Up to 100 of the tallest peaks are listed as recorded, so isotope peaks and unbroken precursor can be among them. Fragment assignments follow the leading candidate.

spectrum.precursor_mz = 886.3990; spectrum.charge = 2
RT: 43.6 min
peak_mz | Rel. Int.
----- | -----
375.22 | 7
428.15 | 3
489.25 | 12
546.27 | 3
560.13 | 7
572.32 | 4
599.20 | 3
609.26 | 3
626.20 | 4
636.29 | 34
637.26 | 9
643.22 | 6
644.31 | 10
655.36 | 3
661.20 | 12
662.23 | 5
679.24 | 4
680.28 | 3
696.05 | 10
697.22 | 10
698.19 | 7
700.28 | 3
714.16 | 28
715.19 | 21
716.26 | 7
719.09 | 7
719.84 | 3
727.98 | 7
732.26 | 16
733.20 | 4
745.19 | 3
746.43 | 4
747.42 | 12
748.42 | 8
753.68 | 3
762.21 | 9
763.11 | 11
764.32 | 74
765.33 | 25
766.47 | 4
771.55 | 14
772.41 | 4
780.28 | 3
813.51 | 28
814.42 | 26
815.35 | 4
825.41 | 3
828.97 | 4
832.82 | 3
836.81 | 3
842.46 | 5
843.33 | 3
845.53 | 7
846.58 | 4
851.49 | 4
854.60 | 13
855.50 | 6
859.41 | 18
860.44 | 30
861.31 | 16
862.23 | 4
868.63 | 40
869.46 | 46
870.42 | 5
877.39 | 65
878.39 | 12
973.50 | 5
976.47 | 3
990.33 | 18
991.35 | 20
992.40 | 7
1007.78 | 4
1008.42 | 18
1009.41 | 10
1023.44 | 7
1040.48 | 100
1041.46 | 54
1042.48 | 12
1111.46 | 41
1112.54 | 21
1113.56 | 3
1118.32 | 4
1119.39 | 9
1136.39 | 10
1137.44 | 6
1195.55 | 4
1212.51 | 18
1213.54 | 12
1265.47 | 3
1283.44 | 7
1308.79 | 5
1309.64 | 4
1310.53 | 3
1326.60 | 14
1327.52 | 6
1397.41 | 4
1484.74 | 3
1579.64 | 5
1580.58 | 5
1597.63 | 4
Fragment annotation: 375.22 [y3 +SLR]; 489.25 [y4 +N]; 636.29 [y5 +M[+15.9949]]; 764.32 [y6 +Q]; 1040.48 [y8 +YL]; 1111.46 [y9 +A]; 1212.51 [y10 +T]; 1326.60 [y11 +N]; 771.55 [y13++ +SQ]; 828.97 [y14++ +D]; 560.13 [b5]; 661.20 [b6 +T]; 732.26 [b7 +A]; 1008.42 [b9 +YL]; 1136.39 [b10 +Q]; 1283.44 [b11 +M[+15.9949]]; 1397.41 [b12 +N]; 1597.63 [b14 +SL]; 859.41 [y7-H2O]; 860.44 [y7-NH3]; 1023.44 [y8-NH3]; 1195.55 [y10-NH3]; 428.15 [b4-H2O]; 643.22 [b6-H2O]; 644.31 [b6-NH3]; 714.16 [b7-H2O]; 990.33 [b9-H2O]; 991.35 [b9-NH3]; 1119.39 [b10-NH3]; 1265.47 [b11-H2O]; 1579.64 [b14-H2O]; 1580.58 [b14-NH3]; 637.26 [y5 isotope]; 662.23 [b6 isotope]; 733.20 [b7 isotope]; 765.33 [y6 isotope]; 861.31 [y7-NH3 isotope]; 992.40 [b9-NH3 isotope]; 1009.41 [b9 isotope]; 1041.46 [y8 isotope]; 1112.54 [y9 isotope]; 1137.44 [b10 isotope]; 1213.54 [y10 isotope]; 1327.52 [y11 isotope]
Candidate sequences:
- DDSQNTAYLQM[+15.9949]NSLR	65%
- DN[+0.9840]SQNTAYLQM[+15.9949]NSLR	15%
- DNSENTAYLQM[+15.9949]NSLR	10%

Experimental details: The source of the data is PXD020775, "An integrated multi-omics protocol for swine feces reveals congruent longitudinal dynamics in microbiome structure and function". Organism(s): Sus scrofa domesticus. Sample details: strain: German landrace; material: feces; health: healthy; time: day 30; extract: TRIzol protein extract, in-gel tryptic digest; fraction: gel slice 05. Proteolysis was carried out with trypsin. Instrument: LTQ Orbitrap Velos, CID. The fragment scans are low resolution (about ±0.5 m/z).